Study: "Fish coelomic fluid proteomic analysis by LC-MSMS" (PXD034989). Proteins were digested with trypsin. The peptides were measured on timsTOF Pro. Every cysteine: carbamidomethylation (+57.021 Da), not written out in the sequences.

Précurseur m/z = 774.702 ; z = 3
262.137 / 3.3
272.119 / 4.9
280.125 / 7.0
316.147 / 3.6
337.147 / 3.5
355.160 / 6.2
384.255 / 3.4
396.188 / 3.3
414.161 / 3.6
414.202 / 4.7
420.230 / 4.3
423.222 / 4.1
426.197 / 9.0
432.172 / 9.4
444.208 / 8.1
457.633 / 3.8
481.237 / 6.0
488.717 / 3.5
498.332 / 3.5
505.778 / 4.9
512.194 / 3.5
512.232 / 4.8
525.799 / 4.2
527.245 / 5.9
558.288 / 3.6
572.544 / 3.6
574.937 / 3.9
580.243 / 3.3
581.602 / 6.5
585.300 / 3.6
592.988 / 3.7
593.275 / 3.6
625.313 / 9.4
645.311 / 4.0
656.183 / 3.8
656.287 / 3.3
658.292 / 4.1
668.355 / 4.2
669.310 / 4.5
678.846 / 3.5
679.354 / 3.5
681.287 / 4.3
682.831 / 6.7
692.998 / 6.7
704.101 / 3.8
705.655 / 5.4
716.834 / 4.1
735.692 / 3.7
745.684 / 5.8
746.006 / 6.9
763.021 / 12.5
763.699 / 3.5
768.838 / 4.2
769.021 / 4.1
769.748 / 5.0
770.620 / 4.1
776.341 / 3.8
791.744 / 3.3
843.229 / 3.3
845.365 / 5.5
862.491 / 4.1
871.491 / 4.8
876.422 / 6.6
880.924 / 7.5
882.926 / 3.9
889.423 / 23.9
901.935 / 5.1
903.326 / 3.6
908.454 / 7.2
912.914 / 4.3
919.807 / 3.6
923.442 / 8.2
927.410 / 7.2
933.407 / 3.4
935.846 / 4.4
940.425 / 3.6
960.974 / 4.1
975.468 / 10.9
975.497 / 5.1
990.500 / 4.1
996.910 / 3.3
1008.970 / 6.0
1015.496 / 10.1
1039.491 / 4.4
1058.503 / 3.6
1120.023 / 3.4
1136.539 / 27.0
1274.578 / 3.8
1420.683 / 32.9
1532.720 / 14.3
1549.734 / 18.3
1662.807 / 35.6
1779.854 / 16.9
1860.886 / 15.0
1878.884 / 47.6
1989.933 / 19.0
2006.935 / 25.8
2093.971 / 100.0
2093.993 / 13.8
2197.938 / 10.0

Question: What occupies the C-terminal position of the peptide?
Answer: K (lysine).

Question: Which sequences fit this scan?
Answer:
1. EVSGATDLEGNLM[Oxidation]LNHLSYDK - 0.99

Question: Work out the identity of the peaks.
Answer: y19 2093.971, y16 1878.884, y14 1662.807, y12 1420.683, y9 1136.539, y18 2006.935, y15++ 889.423, y18-NH3 1989.933, y13 1549.734, y16-H2O 1860.886, y13-NH3 1532.720, y17++ 975.468, y5 625.313, b5-H2O 426.197, b5 444.208, y15-NH3++ 880.924, y7 876.422, b4-H2O 355.160, b6-H2O 527.245, y4 512.232, parent-NH3+++ 769.021, b3 316.147, y2 262.137

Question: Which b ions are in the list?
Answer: b3 and b5.

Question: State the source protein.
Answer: Venom prothrombin activator porpharin-D-like (LOC113046773, A0A6P6JV63, Carassius auratus), residues 326 to 346.